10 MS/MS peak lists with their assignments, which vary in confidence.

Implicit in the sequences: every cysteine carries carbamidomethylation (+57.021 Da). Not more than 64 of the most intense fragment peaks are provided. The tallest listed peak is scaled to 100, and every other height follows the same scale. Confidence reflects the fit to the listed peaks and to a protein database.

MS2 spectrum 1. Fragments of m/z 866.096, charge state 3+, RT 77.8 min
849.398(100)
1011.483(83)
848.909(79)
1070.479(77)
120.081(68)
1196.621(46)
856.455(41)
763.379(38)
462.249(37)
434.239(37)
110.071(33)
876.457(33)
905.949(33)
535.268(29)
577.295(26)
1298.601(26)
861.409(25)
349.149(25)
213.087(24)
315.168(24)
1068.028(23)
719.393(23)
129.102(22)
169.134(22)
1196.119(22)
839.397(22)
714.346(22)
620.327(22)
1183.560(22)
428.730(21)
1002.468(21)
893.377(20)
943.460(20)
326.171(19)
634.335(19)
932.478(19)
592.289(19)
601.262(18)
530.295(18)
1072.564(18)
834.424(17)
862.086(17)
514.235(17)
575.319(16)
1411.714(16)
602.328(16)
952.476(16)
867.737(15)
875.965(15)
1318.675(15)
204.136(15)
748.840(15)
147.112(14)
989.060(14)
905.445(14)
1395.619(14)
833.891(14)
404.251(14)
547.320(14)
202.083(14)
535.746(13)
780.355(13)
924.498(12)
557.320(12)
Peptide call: LSNFLPDLPGMIDLPGSHDN[+0.9840]SSLR
Confidence: more likely than not, 80%
Ions assigned: y5 (577.295); y10 (1070.479); y10(2+) (535.746); y11 (1183.560); y11(2+) (592.289); y12 (1298.601); y16(2+) (848.909); y17(2+) (905.445); y19(2+) (1011.483); b3 (315.168); b5 (575.319); y19-H2O(2+) (1002.468); a5 (547.320); internal-LPD (326.171); internal-SNF (349.149); internal-PGMID (514.235); imm. H (110.071); imm. F (120.081)

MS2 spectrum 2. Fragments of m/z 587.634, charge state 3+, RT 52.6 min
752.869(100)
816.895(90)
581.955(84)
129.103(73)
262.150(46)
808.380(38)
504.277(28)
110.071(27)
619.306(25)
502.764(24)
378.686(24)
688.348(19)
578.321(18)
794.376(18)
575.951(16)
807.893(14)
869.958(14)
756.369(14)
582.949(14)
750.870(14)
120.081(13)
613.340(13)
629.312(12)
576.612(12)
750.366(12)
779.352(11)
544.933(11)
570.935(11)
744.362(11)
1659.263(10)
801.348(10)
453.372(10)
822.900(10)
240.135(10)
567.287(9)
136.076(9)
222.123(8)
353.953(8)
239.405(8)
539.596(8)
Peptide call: KQELEEILHDLESR, carrying a sodium ion in place of a proton (+21.982 Da) at an undetermined site
Confidence: highly likely, 90%
Protein: Myosin-10 (MYH10, P35580)
Ions assigned: y2 (262.150); y4 (504.277); y5 (619.306); y6 (756.369); y6(2+) (378.686); y9(2+) (567.287); y11(2+) (688.348); y12(2+) (752.869); y13(2+) (816.895); y13(3+) (544.933); b6 (779.352); b10(2+) (629.312); b12(2+) (750.366); y12-NH3(2+) (744.362); y13-H2O(2+) (807.893); y13-NH3(2+) (808.380); b2-NH3 (240.135); b2-H2O(2+) (120.081); prec-NH3(3+) (581.955); imm. H (110.071); b12(2+) isotope (750.870)

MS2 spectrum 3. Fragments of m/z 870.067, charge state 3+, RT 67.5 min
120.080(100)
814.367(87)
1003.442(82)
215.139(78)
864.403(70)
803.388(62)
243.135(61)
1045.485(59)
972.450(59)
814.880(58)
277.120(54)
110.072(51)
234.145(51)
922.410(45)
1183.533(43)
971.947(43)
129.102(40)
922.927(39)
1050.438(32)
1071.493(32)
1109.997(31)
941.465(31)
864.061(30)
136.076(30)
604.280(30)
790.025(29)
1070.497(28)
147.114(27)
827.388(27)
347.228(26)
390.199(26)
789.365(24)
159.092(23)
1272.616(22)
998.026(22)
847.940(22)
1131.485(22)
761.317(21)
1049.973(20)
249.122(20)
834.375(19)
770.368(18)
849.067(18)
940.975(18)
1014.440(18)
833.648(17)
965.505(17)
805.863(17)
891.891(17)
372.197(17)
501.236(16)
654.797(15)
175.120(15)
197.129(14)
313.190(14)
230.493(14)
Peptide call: ELFEFVTDPSITHENMDAYLSK with a sodium ion in place of a proton (+21.982 Da); the site is not settled
Confidence: highly likely, 90%
Protein: Serine/threonine-protein kinase RIO1 (RIOK1, Q9BRS2)
Ions assigned: y1 (147.114); y2 (234.145); y3 (347.228); y7 (827.388); y9 (1070.497); y10(2+) (604.280); y11(2+) (654.797); y14(2+) (803.388); y16(2+) (922.410); y17(2+) (971.947); y18(2+) (1045.485); y19(2+) (1109.997); y20(2+) (1183.533); y20(3+) (789.365); b2 (243.135); b3 (390.199); b8 (1003.442); b14(2+) (834.375); b17(2+) (1014.440); b18(2+) (1049.973); b19(2+) (1131.485); y1-H2O (129.102); b3-H2O (372.197); b4-H2O (501.236); a2 (215.139); prec-H2O(3+) (864.061); prec-NH3(3+) (864.403); internal-FE-CO (249.122); internal-FE (277.120); imm. H (110.072); imm. F (120.080); imm. Y (136.076); y17(2+) isotope (972.450); y9 isotope (1071.493)

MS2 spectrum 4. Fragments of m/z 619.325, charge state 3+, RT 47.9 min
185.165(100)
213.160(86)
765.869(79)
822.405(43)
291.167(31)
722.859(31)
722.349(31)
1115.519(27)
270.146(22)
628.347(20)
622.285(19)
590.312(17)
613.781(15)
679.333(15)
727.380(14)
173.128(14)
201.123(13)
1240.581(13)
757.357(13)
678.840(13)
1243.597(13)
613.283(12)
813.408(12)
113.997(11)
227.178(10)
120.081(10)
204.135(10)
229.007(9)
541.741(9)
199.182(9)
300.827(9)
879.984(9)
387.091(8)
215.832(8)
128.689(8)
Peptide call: no confident match

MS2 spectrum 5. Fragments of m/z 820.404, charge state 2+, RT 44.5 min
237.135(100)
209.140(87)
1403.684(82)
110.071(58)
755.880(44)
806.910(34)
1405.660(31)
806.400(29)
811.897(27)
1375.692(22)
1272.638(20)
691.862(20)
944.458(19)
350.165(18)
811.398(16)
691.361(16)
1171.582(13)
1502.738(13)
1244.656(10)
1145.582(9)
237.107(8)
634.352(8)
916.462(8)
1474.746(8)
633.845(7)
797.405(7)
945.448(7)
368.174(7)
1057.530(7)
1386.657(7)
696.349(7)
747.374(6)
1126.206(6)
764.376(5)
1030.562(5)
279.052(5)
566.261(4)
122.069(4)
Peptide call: unknown

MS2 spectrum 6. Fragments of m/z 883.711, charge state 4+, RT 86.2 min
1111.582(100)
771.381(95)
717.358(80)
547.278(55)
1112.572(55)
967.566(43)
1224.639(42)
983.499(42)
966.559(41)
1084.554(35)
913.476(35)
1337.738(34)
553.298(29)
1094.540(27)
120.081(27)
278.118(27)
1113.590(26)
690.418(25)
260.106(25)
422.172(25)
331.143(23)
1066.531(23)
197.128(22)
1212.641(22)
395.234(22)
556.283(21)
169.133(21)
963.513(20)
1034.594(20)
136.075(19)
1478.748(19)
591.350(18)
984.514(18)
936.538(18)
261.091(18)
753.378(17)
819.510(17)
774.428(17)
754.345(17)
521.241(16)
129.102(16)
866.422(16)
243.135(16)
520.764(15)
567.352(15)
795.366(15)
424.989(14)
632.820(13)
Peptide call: AMQAAGQIPATALLPTMTPDGLAVTPTPVPVVGSQM
Confidence: highly likely, 90%
Explained intensity: 51%
Protein: Splicing factor U2AF 65 kDa subunit (U2AF2, P26368)
Termini: one end was not made by the enzyme
Ions assigned: y2 (278.118); y4 (422.172); y5 (521.241); y7 (717.358); y9 (913.476); y11 (1111.582); y12 (1212.641); b3 (331.143); b8 (771.381); b13 (1224.639); b14 (1337.738); y2-H2O (260.106); y2-NH3 (261.091); b8-H2O (753.378); b8-NH3 (754.345); b12-NH3 (1094.540); internal-PV-CO (169.133); internal-PV (197.128); internal-PDGLAV (553.298); internal-PATALL (567.352); internal-PTPVPV (591.350)

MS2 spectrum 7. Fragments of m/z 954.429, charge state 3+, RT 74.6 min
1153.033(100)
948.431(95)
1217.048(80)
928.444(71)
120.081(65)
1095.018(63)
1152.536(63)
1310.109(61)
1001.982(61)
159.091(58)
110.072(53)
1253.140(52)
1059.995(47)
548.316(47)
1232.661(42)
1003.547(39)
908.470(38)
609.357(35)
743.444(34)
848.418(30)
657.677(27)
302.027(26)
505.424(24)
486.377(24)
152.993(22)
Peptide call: QNWEDADFPILCQTCLGENPYIR with a sodium ion in place of a proton (+21.982 Da) (unlocalised)
Confidence: about even, 40%
Ions assigned: y4 (548.316); y15(2+) (928.444); y16(2+) (1001.982); y18(2+) (1095.018); y19(2+) (1152.536); y20(2+) (1217.048); y21(2+) (1310.109); prec-H2O(3+) (948.431); imm. F (120.081); imm. W (159.091); y19(2+) isotope (1153.033)

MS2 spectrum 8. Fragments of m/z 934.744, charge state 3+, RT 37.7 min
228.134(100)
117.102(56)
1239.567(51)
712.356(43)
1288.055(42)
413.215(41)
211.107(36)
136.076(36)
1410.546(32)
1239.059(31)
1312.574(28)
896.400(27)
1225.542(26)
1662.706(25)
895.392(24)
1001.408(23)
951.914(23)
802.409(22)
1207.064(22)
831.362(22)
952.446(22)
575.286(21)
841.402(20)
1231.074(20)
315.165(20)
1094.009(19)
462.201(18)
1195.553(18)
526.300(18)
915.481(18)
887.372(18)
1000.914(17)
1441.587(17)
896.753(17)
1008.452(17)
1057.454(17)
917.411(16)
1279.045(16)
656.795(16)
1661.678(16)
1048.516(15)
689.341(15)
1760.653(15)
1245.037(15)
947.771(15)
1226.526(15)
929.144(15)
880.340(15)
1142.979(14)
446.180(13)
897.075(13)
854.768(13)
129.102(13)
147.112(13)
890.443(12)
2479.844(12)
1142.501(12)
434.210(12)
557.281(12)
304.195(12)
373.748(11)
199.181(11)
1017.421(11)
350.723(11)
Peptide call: VQSGM[+15.9949]GLILQGYESGS[+79.9663]EEEGEIHEK
Confidence: highly likely, 85%
Lower-ranked matches: VQSGM[+15.9949]GLILQGYES[+79.9663]GSEEEGEIHEK - less likely, 10%
Positional isomers that this scan does not fully resolve.
Explained intensity: 64%
Protein: Serine/threonine-protein kinase PRP4 homolog (PRP4K, Q13523)
Ions assigned for the leading candidate: y1 (147.112); y3 (413.215); y4 (526.300); y6 (712.356); y7 (841.402); y12 (1410.546); y15(2+) (880.340); y17(2+) (1000.914); y18(2+) (1057.454); y20(2+) (1142.501); y23(2+) (1288.055); b2 (228.134); b3 (315.165); b7 (689.341); b8 (802.409); b9 (915.481); y1-H2O (129.102); y8-H2O (952.446); y11-H3PO4 (1225.542); y12-H3PO4 (1312.574); y12-H3PO4(2+) (656.795); y13-H3PO4 (1441.587); y15-H3PO4 (1661.678); y15-H3PO4(2+) (831.362); y16-H3PO4(2+) (895.392); y17-H3PO4(2+) (951.914); y18-H3PO4(2+) (1008.452); y22-H3PO4(2+) (1195.553); y23-H3PO4(2+) (1239.059); y23-H2O(2+) (1279.045); b2-NH3 (211.107); imm. Y (136.076); y17(2+) isotope (1001.408); y23-H3PO4(2+) isotope (1239.567)

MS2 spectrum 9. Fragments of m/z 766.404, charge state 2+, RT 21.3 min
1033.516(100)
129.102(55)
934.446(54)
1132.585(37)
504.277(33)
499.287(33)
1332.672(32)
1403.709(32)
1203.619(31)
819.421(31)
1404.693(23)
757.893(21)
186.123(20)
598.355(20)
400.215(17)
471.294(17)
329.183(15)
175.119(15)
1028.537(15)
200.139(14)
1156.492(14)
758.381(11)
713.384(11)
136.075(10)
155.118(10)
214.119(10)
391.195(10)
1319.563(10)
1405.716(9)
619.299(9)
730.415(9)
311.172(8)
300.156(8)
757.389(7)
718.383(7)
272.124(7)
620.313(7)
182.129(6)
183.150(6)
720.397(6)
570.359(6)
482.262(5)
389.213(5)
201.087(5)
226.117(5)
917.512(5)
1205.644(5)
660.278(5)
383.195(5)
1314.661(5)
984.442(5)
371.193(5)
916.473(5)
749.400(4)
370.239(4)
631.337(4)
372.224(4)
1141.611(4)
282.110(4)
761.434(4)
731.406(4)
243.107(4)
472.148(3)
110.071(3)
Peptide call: KAEAVVN[+0.9840]TVDISER
Confidence: almost certain, 99%
Explained intensity: 70%
Protein: pre-rRNA 2'-O-ribose RNA methyltransferase FTSJ3 (FTSJ3, Q8IY81)
Ions assigned: y1 (175.119); y3 (391.195); y4 (504.277); y5 (619.299); y6 (718.383); y7 (819.421); y8 (934.446); y9 (1033.516); y10 (1132.585); y11 (1203.619); y12 (1332.672); y13 (1403.709); b2 (200.139); b3 (329.183); b4 (400.215); b5 (499.287); b6 (598.355); b7 (713.384); b10 (1028.537); b11 (1141.611); y12-H2O (1314.661); b2-H2O (182.129); b3-H2O (311.172); b4-NH3 (383.195); b5-NH3 (482.262); a4 (372.224); a5 (471.294); a6 (570.359); prec-H2O(2+) (757.389); prec-NH3(2+) (757.893); internal-AE (201.087); internal-AEA (272.124); internal-EAV (300.156); internal-AEAV (371.193)

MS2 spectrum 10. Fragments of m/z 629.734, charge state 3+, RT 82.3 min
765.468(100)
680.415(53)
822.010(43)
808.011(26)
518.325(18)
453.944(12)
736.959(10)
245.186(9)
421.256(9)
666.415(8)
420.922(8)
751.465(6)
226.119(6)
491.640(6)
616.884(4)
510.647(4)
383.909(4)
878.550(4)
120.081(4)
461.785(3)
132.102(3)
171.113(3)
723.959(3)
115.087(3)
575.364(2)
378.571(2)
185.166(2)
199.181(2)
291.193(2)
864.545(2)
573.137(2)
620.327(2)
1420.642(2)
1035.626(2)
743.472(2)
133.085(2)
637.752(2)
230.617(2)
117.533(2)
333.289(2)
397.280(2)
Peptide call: RRPLSQLALPQVLGLIL
Confidence: highly likely, 90%
Explained intensity: 67%
Protein: Josephin-2 (JOSD2, Q8TAC2)
Termini: one end was not made by the enzyme
Ions assigned: y1 (132.102); y2 (245.186); b8(2+) (461.785); b9(2+) (518.325); b12(2+) (680.415); b13(2+) (736.959); b14(2+) (765.468); b15(2+) (822.010); b16(2+) (878.550); y4-H2O (397.280); internal-LG (171.113); internal-PQ (226.119)

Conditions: Sample organism: Homo sapiens. The study asks how the deubiquitinase JOSD2 promotes non-small cell lung cancer growth, and it identifies LKB1 as a substrate whose kinase activity JOSD2 suppresses. The sample: material: cell lysate affinity pull-down. Cleavage enzyme: trypsin. Instrument: Q Exactive Plus (fragmentation by HCD).